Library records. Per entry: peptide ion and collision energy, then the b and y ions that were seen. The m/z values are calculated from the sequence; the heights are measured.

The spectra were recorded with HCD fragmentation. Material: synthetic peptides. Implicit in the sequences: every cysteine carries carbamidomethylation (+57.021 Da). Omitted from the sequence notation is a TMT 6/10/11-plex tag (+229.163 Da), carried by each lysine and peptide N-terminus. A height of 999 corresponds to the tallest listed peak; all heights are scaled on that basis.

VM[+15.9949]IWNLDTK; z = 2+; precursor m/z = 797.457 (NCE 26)
Mz:329.239; relInt:330; id:b1
Mz:376.276; relInt:130; id:y1
Mz:476.274; relInt:100; id:b2
Mz:477.323; relInt:999; id:y2
Mz:589.358; relInt:150; id:b3
Mz:592.350; relInt:130; id:y3
Mz:705.434; relInt:90; id:y4
Mz:775.437; relInt:150; id:b4
Mz:819.477; relInt:190; id:y5
Mz:889.480; relInt:60; id:b5
Mz:1002.564; relInt:60; id:b6
Mz:1005.557; relInt:260; id:y6
Mz:1117.591; relInt:430; id:b7
Mz:1265.676; relInt:120; id:y8

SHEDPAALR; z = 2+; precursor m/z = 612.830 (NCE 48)
Mz:175.119; relInt:430; id:y1
Mz:288.203; relInt:40; id:y2
Mz:317.202; relInt:160; id:b1
Mz:349.669; relInt:460; id:b4++
Mz:359.240; relInt:30; id:y3
Mz:398.195; relInt:100; id:b5++
Mz:430.277; relInt:30; id:y4
Mz:433.714; relInt:40; id:b6++
Mz:454.261; relInt:140; id:b2
Mz:527.330; relInt:999; id:y5
Mz:583.304; relInt:100; id:b3
Mz:642.357; relInt:10; id:y6
Mz:698.331; relInt:360; id:b4
Mz:771.400; relInt:20; id:y7
Mz:795.383; relInt:20; id:b5
Mz:866.421; relInt:20; id:b6

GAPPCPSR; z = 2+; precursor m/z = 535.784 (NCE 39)
Mz:175.119; relInt:410; id:y1
Mz:262.151; relInt:10; id:y2
Mz:287.192; relInt:250; id:b1
Mz:308.647; relInt:20; id:y5++
Mz:357.174; relInt:70; id:y6++
Mz:358.229; relInt:999; id:b2
Mz:359.204; relInt:110; id:y3
Mz:455.282; relInt:180; id:b3
Mz:519.234; relInt:30; id:y4
Mz:616.287; relInt:110; id:y5
Mz:712.365; relInt:470; id:b5
Mz:713.340; relInt:629; id:y6
Mz:784.377; relInt:70; id:y7

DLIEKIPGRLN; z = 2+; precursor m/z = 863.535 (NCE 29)
Mz:133.061; relInt:120; id:y1
Mz:345.197; relInt:919; id:b1
Mz:458.281; relInt:490; id:b2
Mz:513.835; relInt:180; id:y7++
Mz:556.320; relInt:639; id:y5
Mz:571.365; relInt:280; id:b3
Mz:578.356; relInt:100; id:y8++
Mz:585.879; relInt:170; id:b6++
Mz:669.404; relInt:180; id:y6
Mz:691.440; relInt:999; id:y10++
Mz:700.408; relInt:260; id:b4
Mz:740.966; relInt:929; id:b9++
Mz:797.508; relInt:290; id:b10++
Mz:1026.662; relInt:280; id:y7
Mz:1057.666; relInt:180; id:b5
Mz:1155.705; relInt:180; id:y8
Mz:1170.750; relInt:410; id:b6
Mz:1381.873; relInt:200; id:y10